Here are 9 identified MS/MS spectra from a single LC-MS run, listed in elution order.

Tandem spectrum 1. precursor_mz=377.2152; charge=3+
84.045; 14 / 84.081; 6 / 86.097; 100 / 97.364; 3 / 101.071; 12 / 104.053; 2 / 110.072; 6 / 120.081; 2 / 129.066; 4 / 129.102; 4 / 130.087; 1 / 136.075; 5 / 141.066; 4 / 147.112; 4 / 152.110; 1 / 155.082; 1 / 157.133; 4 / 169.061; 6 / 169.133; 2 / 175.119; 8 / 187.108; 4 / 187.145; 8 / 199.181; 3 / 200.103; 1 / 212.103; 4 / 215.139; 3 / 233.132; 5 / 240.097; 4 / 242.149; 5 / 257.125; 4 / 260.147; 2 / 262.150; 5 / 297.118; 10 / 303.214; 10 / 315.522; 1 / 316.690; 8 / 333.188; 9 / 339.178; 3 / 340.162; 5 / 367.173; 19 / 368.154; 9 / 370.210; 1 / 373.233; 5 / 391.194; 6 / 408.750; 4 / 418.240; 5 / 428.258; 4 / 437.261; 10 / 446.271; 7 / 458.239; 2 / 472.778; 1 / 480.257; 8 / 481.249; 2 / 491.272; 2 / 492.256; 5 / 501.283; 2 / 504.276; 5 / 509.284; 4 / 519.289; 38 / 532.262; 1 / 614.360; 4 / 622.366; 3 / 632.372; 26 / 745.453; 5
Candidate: QGAGAILTDRK
Reliability: very strong, 99%
Close rivals: n/a
Matched intensity: 75%
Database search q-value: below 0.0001
Organism: Paracoccus denitrificans
Marked peaks:
147.112 → y1
303.214 → y2
152.110 → y2 2+
418.240 → y3
519.289 → y4
260.147 → y4 2+
632.372 → y5
316.690 → y5 2+
745.453 → y6
373.233 → y6 2+
408.750 → y7 2+
437.261 → y8 2+
472.778 → y9 2+
315.522 → y9 3+
257.125 → b3
129.102 → y1-H2O
130.087 → y1-NH3
614.360 → y5-H2O
428.258 → y8-H2O 2+
169.061 → b2-NH3
240.097 → b3-NH3
297.118 → b4-NH3
367.173 → b5-H2O
368.154 → b5-NH3
480.257 → b6-H2O
101.071 → a1
129.066 → int. GA
187.145 → int. LT-CO
200.103 → int. AGA
215.139 → int. LT
242.149 → int. GAI
84.045 → imm Q-NH3
84.081 → imm K-NH3
86.097 → imm L/I

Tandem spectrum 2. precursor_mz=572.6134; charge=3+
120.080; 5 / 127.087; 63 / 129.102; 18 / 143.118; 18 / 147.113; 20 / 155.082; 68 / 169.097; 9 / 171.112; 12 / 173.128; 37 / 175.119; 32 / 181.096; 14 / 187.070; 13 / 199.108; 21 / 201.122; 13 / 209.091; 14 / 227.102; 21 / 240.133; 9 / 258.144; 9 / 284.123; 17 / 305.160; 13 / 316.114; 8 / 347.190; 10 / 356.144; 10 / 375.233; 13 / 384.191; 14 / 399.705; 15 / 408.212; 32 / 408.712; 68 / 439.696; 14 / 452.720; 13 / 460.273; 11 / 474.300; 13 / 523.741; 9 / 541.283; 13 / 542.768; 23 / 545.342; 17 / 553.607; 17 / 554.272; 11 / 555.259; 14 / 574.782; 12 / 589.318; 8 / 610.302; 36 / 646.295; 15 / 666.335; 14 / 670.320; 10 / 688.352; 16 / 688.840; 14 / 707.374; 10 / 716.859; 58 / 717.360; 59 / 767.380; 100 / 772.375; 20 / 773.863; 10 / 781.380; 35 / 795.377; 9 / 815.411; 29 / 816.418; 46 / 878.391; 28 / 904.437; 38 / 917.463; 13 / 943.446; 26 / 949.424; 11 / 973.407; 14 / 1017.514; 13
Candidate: GPEGGVAMLHPEHAGTR
Reliability: very strong, 99%
Close rivals: n/a
Matched intensity: 45%
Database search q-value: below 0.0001
Organism: Paracoccus denitrificans
Marked peaks:
175.119 → y1
541.283 → y5
670.320 → y6
767.380 → y7
384.191 → y7 2+
904.437 → y8
452.720 → y8 2+
1017.514 → y9
574.782 → y10 2+
610.302 → y11 2+
688.352 → y13 2+
716.859 → y14 2+
781.380 → y15 2+
553.607 → y16 3+
155.082 → b2
284.123 → b3
772.375 → y15-H2O 2+
127.087 → a2
717.360 → y14 2+ iso1

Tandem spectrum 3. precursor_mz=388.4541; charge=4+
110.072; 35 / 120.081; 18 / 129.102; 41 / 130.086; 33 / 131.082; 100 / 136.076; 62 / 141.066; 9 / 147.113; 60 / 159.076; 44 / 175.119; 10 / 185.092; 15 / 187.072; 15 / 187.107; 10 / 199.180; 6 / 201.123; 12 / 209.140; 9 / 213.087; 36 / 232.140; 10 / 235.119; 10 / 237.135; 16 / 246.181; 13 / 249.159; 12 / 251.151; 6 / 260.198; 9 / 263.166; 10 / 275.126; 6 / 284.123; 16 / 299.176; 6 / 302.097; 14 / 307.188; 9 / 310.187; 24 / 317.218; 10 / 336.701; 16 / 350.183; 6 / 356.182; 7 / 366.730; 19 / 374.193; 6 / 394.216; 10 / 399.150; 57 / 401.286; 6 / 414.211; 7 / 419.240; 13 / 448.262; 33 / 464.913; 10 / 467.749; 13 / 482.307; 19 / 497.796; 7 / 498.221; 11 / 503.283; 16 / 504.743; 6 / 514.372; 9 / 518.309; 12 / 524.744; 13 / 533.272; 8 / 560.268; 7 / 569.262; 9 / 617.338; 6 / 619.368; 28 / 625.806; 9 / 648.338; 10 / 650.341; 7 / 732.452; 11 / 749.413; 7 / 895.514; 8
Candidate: SAPDADVYLHHVVK
Reliability: very strong, 99%
Close rivals: n/a
Matched intensity: 73%
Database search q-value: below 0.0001
Organism: Paracoccus denitrificans
Marked peaks:
147.113 → y1
246.181 → y2
482.307 → y4
619.368 → y5
310.187 → y5 2+
732.452 → y6
366.730 → y6 2+
895.514 → y7
448.262 → y7 2+
299.176 → y7 3+
497.796 → y8 2+
394.216 → y10 3+
648.338 → y11 2+
464.913 → y12 3+
159.076 → b2
129.102 → y1-H2O
130.086 → y1-NH3
141.066 → b2-H2O
131.082 → a2
185.092 → int. PD-CO
187.072 → int. DA
209.140 → int. HV-CO
213.087 → int. PD
237.135 → int. HV
251.151 → int. LH
275.126 → int. HH
284.123 → int. APD
302.097 → int. DAD
374.193 → int. HHV
399.150 → int. PDAD
414.211 → int. YLH
498.221 → int. PDADV
110.072 → imm H
136.076 → imm Y

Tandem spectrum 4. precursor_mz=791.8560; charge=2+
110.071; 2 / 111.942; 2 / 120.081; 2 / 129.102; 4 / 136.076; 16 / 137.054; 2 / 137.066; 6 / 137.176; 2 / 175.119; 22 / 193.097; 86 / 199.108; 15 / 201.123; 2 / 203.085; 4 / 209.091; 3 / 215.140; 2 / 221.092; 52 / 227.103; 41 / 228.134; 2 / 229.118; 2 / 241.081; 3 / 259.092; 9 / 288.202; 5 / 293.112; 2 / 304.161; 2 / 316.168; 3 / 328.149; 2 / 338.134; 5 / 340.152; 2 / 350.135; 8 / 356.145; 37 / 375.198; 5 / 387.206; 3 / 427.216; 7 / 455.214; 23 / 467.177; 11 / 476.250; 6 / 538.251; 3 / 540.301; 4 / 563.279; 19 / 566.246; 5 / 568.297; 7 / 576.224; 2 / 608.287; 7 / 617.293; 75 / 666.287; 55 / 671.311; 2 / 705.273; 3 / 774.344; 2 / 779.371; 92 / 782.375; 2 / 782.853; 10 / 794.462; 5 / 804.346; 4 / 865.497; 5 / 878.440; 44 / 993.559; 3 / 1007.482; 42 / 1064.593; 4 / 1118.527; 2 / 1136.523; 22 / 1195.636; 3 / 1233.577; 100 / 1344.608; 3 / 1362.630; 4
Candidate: GYEPEEVLCSTAER
Reliability: strong, 90%
Close rivals: n/a
Organism: Paracoccus denitrificans
Marked peaks:
175.119 → y1
304.161 → y2
375.198 → y3
476.250 → y4
563.279 → y5
666.287 → y6
779.371 → y7
878.440 → y8
1007.482 → y9
1136.523 → y10
1233.577 → y11
617.293 → y11 2+
1362.630 → y12
221.092 → b2
350.135 → b3
576.224 → b5
705.273 → b6
804.346 → b7
608.287 → y11-H2O 2+
1344.608 → y12-H2O
193.097 → a2
782.853 → precursor-H2O 2+
199.108 → int. EP-CO
201.123 → int. EV-CO
209.091 → int. EP-H2O
227.103 → int. EP
229.118 → int. EV
241.081 → int. EE-H2O
259.092 → int. EE
293.112 → int. YE
338.134 → int. EPE-H2O
356.145 → int. EPE
455.214 → int. PEEV
568.297 → int. PEEVL
671.311 → int. PEEVLC
136.076 → imm Y
Further peaks fit a co-eluting peptide: MAIAMAQAGGIGVVHR (2+, m/z 791.42): b2 203.085, b3 316.168, b4 387.206, y8 794.462, y9 865.497, y10 993.559, y11 1064.593, y12 1195.636

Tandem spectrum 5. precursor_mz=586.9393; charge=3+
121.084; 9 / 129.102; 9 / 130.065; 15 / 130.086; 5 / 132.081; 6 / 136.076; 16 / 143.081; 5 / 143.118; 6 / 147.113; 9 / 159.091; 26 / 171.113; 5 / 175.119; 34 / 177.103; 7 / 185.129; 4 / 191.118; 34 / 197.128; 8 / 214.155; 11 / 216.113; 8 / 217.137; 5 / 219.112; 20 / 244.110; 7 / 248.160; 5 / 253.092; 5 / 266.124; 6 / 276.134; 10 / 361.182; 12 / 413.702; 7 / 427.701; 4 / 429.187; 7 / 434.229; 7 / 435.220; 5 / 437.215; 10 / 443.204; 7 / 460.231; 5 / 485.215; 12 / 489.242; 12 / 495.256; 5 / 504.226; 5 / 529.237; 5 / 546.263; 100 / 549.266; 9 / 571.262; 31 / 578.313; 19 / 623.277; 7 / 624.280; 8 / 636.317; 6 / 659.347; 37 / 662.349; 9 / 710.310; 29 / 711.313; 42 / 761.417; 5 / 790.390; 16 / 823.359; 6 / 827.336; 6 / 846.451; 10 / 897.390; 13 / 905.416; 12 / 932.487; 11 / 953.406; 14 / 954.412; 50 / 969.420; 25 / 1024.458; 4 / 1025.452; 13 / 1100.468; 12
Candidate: AAYHQPWDMLGQADR
Reliability: very strong, 99%
Close rivals: n/a
Matched intensity: 45%
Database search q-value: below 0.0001
Organism: Paracoccus denitrificans
Marked peaks:
175.119 → y1
361.182 → y3
489.242 → y4
546.263 → y5
659.347 → y6
790.390 → y7
905.416 → y8
143.081 → b2
443.204 → b4
571.262 → b5
427.701 → b7 2+
969.420 → b8
485.215 → b8 2+
1100.468 → b9
529.237 → y5-NH3
143.118 → int. LG-CO
171.113 → int. LG
266.124 → int. HQ
429.187 → int. YHQ
136.076 → imm Y
159.091 → imm W

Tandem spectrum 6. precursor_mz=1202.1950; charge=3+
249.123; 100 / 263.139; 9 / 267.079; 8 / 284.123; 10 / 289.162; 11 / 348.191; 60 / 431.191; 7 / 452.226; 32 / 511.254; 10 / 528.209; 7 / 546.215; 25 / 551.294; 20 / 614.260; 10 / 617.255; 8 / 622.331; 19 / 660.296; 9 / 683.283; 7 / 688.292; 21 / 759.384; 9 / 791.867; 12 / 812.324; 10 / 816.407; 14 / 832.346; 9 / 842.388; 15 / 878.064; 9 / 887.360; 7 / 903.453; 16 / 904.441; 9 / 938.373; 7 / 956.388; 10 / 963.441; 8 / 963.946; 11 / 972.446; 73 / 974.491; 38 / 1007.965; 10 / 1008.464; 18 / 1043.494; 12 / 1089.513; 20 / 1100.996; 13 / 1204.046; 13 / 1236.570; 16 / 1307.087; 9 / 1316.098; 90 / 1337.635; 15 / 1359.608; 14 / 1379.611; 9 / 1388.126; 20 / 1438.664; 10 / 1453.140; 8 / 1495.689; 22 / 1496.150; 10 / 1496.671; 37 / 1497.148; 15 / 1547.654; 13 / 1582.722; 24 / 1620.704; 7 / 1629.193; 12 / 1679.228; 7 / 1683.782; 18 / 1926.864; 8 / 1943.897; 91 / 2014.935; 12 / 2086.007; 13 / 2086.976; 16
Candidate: TFVYCSEGSPEGFDAAPYTSGTTFDASGHAVYNR
Reliability: strong, 90%
Close rivals: n/a
Organism: Paracoccus denitrificans
Marked peaks:
289.162 → y2
452.226 → y3
551.294 → y4
622.331 → y5
759.384 → y6
816.407 → y7
903.453 → y8
974.491 → y9
1089.513 → y10
1236.570 → y11
1337.635 → y12
1438.664 → y13
1495.689 → y14
1582.722 → y15
791.867 → y15 2+
1683.782 → y16
842.388 → y16 2+
1943.897 → y18
972.446 → y18 2+
2014.935 → y19
1007.965 → y19 2+
1043.494 → y20 2+
1100.996 → y21 2+
1316.098 → y25 2+
1359.608 → y26 2+
1388.126 → y27 2+
1496.150 → y29 2+
1547.654 → y30 2+
1629.193 → y31 2+
249.123 → b2
348.191 → b3
511.254 → b4
614.260 → b5
887.360 → b8
1926.864 → y18-NH3
963.441 → y18-H2O 2+
963.946 → y18-NH3 2+
1307.087 → y25-H2O 2+
1379.611 → y27-NH3 2+
1620.704 → y31-NH3 2+
683.283 → b6-H2O
812.324 → b7-H2O
956.388 → b9-H2O
263.139 → int. VY
267.079 → int. YC
284.123 → int. PEG
431.191 → int. PEGF
617.255 → int. PEGFDA
1008.464 → y19 2+ iso1

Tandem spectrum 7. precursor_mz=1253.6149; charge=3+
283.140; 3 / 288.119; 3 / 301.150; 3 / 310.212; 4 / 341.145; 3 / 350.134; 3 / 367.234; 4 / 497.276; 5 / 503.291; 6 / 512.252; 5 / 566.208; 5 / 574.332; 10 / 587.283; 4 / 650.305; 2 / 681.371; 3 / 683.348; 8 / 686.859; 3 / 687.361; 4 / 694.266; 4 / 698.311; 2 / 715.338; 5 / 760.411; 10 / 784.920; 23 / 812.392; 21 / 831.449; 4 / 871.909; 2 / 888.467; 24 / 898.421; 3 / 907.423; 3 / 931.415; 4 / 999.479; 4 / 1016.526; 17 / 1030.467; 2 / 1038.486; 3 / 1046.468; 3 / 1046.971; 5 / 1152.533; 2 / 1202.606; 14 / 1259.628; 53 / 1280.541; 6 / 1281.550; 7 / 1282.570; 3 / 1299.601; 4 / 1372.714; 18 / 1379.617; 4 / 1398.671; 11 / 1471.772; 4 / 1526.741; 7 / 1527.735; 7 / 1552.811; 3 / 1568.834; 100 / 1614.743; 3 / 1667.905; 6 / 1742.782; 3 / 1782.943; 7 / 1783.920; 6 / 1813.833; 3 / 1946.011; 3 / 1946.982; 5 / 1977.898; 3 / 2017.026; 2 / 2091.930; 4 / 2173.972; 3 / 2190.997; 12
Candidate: DGKPVWEPENFVQSEAYDVPVIGWQGAWANTLR
Reliability: very strong, 99%
Close rivals: n/a
Matched intensity: 88%
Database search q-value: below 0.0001
Organism: Paracoccus denitrificans
Marked peaks:
503.291 → y4
574.332 → y5
760.411 → y6
831.449 → y7
888.467 → y8
1016.526 → y9
1202.606 → y10
1259.628 → y11
1372.714 → y12
686.859 → y12 2+
1471.772 → y13
1568.834 → y14
784.920 → y14 2+
1667.905 → y15
1782.943 → y16
2017.026 → y18
301.150 → b3
497.276 → b5
683.348 → b6
812.392 → b7
1038.486 → b9
1152.533 → b10
1299.601 → b11
650.305 → b11 2+
1398.671 → b12
1526.741 → b13
871.909 → b15 2+
1813.833 → b16
907.423 → b16 2+
2091.930 → b18
1046.468 → b18 2+
2190.997 → b19
283.140 → b3-H2O
1282.570 → b11-NH3
898.421 → b16-H2O 2+
2173.972 → b19-NH3
288.119 → int. SEA
310.212 → int. PVI
341.145 → int. PEN
350.134 → int. AYD
367.234 → int. PVIG
512.252 → int. PVWE
587.283 → int. PENFV
681.371 → int. PVIGWQ
715.338 → int. PENFVQ
687.361 → y12 2+ iso1
1046.971 → b18 2+ iso1
1527.735 → b13 iso1

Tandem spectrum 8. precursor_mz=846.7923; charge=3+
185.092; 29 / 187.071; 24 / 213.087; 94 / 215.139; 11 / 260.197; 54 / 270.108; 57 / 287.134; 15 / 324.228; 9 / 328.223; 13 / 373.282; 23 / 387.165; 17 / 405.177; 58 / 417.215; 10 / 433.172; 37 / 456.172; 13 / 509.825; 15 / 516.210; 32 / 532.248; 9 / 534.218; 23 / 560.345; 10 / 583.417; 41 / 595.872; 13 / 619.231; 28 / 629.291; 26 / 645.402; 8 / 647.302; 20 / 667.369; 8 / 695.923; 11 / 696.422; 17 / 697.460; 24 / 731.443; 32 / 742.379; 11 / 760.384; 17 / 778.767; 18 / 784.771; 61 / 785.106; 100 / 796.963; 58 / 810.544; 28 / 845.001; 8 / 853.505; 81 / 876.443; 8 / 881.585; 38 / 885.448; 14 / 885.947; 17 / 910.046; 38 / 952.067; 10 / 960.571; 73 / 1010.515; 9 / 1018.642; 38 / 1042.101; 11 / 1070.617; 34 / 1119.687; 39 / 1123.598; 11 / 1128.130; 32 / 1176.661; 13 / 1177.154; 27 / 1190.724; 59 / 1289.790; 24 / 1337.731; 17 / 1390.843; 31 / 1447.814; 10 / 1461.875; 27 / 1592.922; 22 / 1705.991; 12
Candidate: ADPDGYTILMATVATHALNPLILK
Reliability: very strong, 99%
Close rivals: n/a
Matched intensity: 82%
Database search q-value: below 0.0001
Organism: Paracoccus denitrificans
Marked peaks:
260.197 → y2
373.282 → y3
583.417 → y5
697.460 → y6
810.544 → y7
881.585 → y8
1018.642 → y9
509.825 → y9 2+
1119.687 → y10
560.345 → y10 2+
1190.724 → y11
595.872 → y11 2+
1289.790 → y12
645.402 → y12 2+
1390.843 → y13
695.923 → y13 2+
1461.875 → y14
731.443 → y14 2+
1592.922 → y15
796.963 → y15 2+
1705.991 → y16
853.505 → y16 2+
910.046 → y17 2+
960.571 → y18 2+
1042.101 → y19 2+
1070.617 → y20 2+
1128.130 → y21 2+
1176.661 → y22 2+
784.771 → y22 3+
187.071 → b2
456.172 → b5
619.231 → b6
185.092 → int. DP-CO
213.087 → int. DP
215.139 → int. TI
270.108 → int. PDG
324.228 → int. PLI
328.223 → int. TIL
417.215 → int. LMAT
433.172 → int. PDGY
534.218 → int. PDGYT
647.302 → int. PDGYTI
696.422 → y13 2+ iso1
785.106 → y22 3+ iso1
1177.154 → y22 2+ iso1

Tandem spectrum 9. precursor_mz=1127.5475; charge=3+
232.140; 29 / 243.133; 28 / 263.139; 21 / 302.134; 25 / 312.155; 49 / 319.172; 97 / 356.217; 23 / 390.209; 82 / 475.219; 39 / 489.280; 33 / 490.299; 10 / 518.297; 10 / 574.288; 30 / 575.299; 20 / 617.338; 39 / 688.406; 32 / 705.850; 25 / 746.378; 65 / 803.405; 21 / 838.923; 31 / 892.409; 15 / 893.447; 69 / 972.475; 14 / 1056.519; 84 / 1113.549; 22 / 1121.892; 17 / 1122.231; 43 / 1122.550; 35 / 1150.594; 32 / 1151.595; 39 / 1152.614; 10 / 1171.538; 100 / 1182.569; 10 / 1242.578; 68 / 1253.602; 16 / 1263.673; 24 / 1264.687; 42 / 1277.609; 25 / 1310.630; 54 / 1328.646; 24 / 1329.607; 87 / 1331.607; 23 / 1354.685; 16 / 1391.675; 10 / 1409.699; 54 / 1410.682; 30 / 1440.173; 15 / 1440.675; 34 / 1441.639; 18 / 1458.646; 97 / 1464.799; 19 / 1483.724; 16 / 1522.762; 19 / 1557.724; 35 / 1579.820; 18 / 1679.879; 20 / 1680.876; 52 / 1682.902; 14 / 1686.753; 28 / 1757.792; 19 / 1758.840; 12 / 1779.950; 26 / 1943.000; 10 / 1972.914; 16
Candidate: FVTGLGLSEYDAGVLTAEVESADYFEQVASGR
Reliability: very strong, 99%
Close rivals: n/a
Matched intensity: 56%
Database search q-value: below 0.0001
Organism: Paracoccus denitrificans
Marked peaks:
232.140 → y2
319.172 → y3
390.209 → y4
489.280 → y5
617.338 → y6
746.378 → y7
893.447 → y8
1056.519 → y9
1171.538 → y10
1242.578 → y11
1329.607 → y12
1458.646 → y13
1557.724 → y14
1686.753 → y15
1757.792 → y16
518.297 → b5
688.406 → b7
1182.569 → b11
1253.602 → b12
1310.630 → b13
1409.699 → b14
1522.762 → b15
1441.639 → y13-NH3
1391.675 → b14-H2O
490.299 → a5
302.134 → int. TAE

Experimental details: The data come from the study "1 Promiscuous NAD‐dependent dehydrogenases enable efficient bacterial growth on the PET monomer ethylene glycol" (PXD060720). Sample organism: Paracoccus denitrificans SD1. The study asks which enzymes let Paracoccus denitrificans grow on the PET monomer ethylene glycol. Label-free whole-cell proteomics compared cells grown on ethylene glycol with cells grown on glyoxylate, and also profiled laboratory-evolved strains grown on ethylene glycol. Conditions of this sample: material: cells. Proteolysis was carried out with trypsin. Fragmentation by HCD; spectra measured on Orbitrap Exploris 480.